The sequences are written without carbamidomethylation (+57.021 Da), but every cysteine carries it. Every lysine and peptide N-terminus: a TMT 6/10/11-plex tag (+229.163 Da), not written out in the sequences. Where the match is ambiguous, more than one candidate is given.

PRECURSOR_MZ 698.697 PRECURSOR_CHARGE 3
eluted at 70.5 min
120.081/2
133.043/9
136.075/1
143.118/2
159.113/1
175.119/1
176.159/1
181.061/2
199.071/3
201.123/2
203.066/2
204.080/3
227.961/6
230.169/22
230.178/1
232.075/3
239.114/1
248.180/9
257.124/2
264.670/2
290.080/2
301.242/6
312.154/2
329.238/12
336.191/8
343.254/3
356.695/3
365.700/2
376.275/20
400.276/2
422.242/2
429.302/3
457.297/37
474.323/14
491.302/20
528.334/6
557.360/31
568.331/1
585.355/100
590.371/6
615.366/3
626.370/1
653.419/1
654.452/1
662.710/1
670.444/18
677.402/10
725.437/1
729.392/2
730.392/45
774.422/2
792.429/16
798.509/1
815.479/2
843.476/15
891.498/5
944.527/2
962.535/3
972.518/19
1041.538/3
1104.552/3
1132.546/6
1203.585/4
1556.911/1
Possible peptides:
* IGQSDIECAVDSVDK, 0.99
Formula: C82[13C]8H150N20[15N]2O32S
Explained intensity: 42%
Protein: LD43819p (Dmel\CG1416, Q9V9Q4)
Location: 49-63
Protein's organism: Drosophila melanogaster
Measured neutral mass: 2093.069 Da
Order not fixed by the main ion series: none
Assignments: 133.043 (Imm-C(cam)), 230.169 (cleaved tag), 343.254 (b1), 376.275 (y1), 400.276 (b2), 491.302 (y2), 528.334 (b3), 590.371 (y3), 615.366 (b4), 677.402 (y4), 730.392 (b5), 774.422 (y5-H2O), 792.429 (y5), 815.479 (a6), 843.476 (b6), 891.498 (y6), 944.527 (y7-H2O), 962.535 (y7), 972.518 (b7), 1104.552 (y8-H2O), 1132.546 (b8), 1203.585 (b9)

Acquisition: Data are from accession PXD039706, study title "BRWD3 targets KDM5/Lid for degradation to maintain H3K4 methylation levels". Sample organism: Drosophila melanogaster. The sample: material: embryos; time: 18-24 h after egg laying; extract: anti-HA immunoprecipitation; mixed conditions: BRWD3-HA IP and Oregon-R control IP, 3 replicates each. Digestion enzyme: trypsin. Fragmentation was carried out by HCD, with Orbitrap Fusion as the instrument.